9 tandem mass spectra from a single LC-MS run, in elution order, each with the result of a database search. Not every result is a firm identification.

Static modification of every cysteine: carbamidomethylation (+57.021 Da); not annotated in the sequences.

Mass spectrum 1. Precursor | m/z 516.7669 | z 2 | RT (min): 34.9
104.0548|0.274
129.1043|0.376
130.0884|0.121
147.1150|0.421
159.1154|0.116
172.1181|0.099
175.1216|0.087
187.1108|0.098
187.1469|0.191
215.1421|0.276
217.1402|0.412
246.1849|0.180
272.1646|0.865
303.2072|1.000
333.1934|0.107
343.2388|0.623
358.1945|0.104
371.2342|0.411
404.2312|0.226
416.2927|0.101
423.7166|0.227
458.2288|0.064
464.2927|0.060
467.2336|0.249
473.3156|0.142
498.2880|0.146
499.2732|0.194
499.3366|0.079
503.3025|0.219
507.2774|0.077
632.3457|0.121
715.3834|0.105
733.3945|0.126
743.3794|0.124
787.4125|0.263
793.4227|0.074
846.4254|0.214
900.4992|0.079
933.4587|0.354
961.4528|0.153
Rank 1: VSMT[Dehydrated]EVAGTR - 55%
Fragment assignments: 104.0548 -> immonium M; 159.1154 -> a_2; 175.1216 -> y_1; 187.1108 -> b_2; 333.1934 -> y_3; 358.1945 -> y_7^2; 404.2312 -> y_4; 423.7166 -> y_8^2; 458.2288 -> y_9-H2O^2; 467.2336 -> y_9^2; 503.3025 -> y_5; 632.3457 -> y_6; 715.3834 -> y_7; 846.4254 -> y_8; 933.4587 -> y_9

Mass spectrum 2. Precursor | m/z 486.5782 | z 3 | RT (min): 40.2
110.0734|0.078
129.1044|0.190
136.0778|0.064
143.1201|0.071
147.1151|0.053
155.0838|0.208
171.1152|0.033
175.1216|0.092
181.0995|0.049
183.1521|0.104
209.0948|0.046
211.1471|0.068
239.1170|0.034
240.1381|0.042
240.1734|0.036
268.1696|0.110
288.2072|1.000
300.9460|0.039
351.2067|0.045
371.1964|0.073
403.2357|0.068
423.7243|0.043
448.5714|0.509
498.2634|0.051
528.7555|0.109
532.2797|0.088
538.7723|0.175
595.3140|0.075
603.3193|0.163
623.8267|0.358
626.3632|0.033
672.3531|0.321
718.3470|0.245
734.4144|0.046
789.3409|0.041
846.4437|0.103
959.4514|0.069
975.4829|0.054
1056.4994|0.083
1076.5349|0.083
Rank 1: EPTEHTPEEFLK with an M+1 precursor - 40%
Fragment assignments: 110.0734 -> immonium H; 147.1151 -> y_1; 209.0948 -> b_2-H2O

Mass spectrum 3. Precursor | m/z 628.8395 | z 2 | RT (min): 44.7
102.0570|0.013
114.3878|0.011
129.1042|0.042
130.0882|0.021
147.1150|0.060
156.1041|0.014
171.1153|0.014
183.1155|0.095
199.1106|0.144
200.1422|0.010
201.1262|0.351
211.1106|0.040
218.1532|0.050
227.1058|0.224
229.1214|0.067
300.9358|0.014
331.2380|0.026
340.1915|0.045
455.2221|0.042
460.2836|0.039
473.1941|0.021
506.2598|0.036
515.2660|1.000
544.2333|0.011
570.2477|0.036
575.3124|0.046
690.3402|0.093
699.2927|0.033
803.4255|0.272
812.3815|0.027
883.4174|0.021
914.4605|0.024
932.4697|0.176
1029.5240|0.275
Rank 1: PTNSYLYSIAK - 50%
Fragment assignments: 130.0882 -> y_1-NH3; 147.1150 -> y_1; 171.1153 -> a_2; 199.1106 -> b_2; 201.1262 -> y_2-NH3; 218.1532 -> y_2; 331.2380 -> y_3

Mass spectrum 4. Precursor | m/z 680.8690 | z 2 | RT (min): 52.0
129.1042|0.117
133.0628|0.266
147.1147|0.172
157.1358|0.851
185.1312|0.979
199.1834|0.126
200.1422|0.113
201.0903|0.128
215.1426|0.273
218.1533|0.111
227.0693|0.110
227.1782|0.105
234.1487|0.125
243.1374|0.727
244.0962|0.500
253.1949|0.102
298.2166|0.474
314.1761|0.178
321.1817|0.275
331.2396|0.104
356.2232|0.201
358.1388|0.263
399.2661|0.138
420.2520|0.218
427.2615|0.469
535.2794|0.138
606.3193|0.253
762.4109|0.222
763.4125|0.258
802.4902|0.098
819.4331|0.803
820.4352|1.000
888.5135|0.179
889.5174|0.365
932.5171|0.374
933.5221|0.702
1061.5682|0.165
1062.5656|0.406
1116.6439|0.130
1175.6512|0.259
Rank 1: DQNLSIEEVIAK with an M+2 precursor - 45% / DQN[Deamidated]LSIEEVIAK with an M+1 precursor - 35%
Fragment assignments (best match): 129.1042 -> y_1-H2O; 147.1147 -> y_1; 200.1422 -> y_2-H2O; 218.1533 -> y_2; 227.0693 -> b_2-NH3; 244.0962 -> b_2; 331.2396 -> y_3; 358.1388 -> b_3; 888.5135 -> y_8; 889.5174 -> y_8 isotope

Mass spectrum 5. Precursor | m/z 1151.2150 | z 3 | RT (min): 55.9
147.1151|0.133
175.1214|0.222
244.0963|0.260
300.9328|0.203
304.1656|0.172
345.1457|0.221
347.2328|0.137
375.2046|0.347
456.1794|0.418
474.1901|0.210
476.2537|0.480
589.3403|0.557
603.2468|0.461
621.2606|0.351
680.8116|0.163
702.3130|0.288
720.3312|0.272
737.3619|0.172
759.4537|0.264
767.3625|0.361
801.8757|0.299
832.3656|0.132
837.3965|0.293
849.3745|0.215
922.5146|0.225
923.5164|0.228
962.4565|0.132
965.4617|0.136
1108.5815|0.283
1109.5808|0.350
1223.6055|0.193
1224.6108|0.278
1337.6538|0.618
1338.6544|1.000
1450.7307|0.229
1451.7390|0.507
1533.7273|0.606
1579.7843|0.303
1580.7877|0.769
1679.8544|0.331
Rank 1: AVDNAIYHNSM[Oxidation]AGIEAMLPNEDLNNMCVTVK with an M+1 precursor - 85%
Chemical formula: C144H232N40O50S4
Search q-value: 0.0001
Fragment assignments: 147.1151 -> y_1; 347.2328 -> y_3; 456.1794 -> int PNED; 680.8116 -> b_13^2; 737.3619 -> b_14^2; 767.3625 -> y_13^2; 801.8757 -> b_15^2; 837.3965 -> b_16^2; 965.4617 -> y_8; 1533.7273 -> y_13

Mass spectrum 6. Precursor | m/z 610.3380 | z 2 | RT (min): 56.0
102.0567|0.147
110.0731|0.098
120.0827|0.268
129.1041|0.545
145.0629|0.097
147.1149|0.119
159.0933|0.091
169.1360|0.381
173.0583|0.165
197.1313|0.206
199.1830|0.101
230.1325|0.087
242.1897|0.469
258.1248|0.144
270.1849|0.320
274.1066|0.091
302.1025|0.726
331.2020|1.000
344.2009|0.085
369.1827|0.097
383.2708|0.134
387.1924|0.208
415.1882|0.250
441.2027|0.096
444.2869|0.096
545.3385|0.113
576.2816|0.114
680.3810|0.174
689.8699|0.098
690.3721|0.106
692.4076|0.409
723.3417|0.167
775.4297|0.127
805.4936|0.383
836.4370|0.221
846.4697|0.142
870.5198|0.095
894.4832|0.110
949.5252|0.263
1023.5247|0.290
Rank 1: N[Deamidated]GEIIFTIPSK - 98%
Chemical formula: C56H90N12O18
Precursor mass error: +9.7 ppm
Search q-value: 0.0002
Fragment assignments: 102.0567 -> immonium E; 120.0827 -> immonium F; 129.1041 -> y_1-H2O; 145.0629 -> a_2; 147.1149 -> y_1; 173.0583 -> b_2; 274.1066 -> a_3; 302.1025 -> b_3; 331.2020 -> y_3; 387.1924 -> a_4; 415.1882 -> b_4; 444.2869 -> y_4; 545.3385 -> y_5; 692.4076 -> y_6; 805.4936 -> y_7

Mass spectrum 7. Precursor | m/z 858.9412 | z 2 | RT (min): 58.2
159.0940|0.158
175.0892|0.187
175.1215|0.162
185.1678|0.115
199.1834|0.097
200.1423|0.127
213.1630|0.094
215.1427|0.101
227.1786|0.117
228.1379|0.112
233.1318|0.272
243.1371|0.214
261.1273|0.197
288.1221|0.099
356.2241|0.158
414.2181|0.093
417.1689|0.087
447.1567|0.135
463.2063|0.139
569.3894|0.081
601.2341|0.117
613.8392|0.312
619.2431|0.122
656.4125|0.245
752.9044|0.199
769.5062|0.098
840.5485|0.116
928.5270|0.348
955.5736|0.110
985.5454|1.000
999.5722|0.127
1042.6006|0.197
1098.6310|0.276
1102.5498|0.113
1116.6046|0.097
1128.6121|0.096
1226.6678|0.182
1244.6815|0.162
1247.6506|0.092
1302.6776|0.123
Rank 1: TADEW[Oxidation]IGPDVLDLTR - 40%
Fragment assignments: 159.0940 -> immonium W; 175.1215 -> y_1; 288.1221 -> b_3; 417.1689 -> b_4; 447.1567 -> int DEW[Oxidation]; 601.2341 -> b_5-H2O; 619.2431 -> b_5; 928.5270 -> y_8; 985.5454 -> y_9; 1098.6310 -> y_10

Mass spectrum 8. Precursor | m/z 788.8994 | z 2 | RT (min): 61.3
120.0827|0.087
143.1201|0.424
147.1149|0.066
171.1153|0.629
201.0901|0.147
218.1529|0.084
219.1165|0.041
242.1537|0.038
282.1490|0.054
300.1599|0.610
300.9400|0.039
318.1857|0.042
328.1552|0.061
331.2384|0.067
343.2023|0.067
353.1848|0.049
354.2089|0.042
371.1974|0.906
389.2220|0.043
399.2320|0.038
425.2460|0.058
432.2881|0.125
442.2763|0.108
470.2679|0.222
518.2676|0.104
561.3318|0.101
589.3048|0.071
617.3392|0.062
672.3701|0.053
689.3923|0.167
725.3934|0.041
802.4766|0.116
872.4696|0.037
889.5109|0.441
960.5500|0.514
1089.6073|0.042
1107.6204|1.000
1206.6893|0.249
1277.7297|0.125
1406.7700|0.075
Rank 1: no peptide assigned

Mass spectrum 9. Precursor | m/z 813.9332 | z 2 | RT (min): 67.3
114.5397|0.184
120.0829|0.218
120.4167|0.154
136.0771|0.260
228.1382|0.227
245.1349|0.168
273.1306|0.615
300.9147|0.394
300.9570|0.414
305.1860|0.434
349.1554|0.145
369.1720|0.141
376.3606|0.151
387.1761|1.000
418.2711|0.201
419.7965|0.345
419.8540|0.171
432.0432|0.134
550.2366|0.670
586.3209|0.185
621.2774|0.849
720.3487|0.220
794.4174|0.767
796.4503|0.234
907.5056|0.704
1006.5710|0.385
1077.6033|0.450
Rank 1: [Formyl]-MINYAVIGTSMITGK - 90%
Chemical formula: C71H119N17O22S2
Precursor mass error: +22.2 ppm
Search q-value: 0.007
Fragment assignments: 136.0771 -> immonium Y; 228.1382 -> int IN; 245.1349 -> a_2; 273.1306 -> b_2; 305.1860 -> y_3; 349.1554 -> int NYA; 387.1761 -> b_3; 418.2711 -> y_4; 550.2366 -> b_4; 621.2774 -> b_5; 720.3487 -> b_6; 794.4174 -> y_8; 907.5056 -> y_9; 1006.5710 -> y_10; 1077.6033 -> y_11

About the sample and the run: Sample conditions: material: bacterial cells; medium: meat simulation medium; time: exponential growth phase. Proteins were subjected to digestion with trypsin. MS/MS on Q Exactive HF-X, fragmentation by HCD.